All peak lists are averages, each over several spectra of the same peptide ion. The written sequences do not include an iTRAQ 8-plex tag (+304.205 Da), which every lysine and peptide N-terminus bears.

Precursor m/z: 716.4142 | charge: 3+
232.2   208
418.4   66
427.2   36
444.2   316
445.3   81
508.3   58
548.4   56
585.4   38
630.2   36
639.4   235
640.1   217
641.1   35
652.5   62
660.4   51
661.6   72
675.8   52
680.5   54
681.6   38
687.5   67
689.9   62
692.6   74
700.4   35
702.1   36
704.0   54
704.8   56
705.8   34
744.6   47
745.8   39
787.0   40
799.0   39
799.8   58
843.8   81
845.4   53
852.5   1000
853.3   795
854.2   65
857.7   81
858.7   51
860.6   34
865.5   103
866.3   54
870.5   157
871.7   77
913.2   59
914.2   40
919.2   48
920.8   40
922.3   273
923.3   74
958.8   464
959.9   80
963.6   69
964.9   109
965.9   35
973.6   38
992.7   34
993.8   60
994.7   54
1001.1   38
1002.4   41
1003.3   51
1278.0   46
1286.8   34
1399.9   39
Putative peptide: ILENAKPLTDPDGR [0.99]
Modified residues: only the fixed ones
Chemical formula: C80[13C]14H159N25[15N]2O29
Calculated monoisotopic mass: 2146.2207 Da
Share of listed intensity explained: 44%
Cleavages seen: 5 of 13
Residues the ladder does not order: L2-N4, A5-K6, P7-D10, P11-D12, G13-R14
Fragment assignments: 232.2: y2, 418.4: b1, 444.2: y4, 445.3: y4 13C, 639.4: b6²⁺, 687.5: y10²⁺, 843.8: b10-H2O²⁺, 852.5: b10²⁺, 865.5: y13²⁺, 870.5: y8, 871.7: y8 13C, 958.8: b12²⁺, 1278.0: b6

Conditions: Sample organism: Arabidopsis thaliana. The method of fragmentation was CID. Fragments were measured at unit resolution, so match them within 0.5 m/z.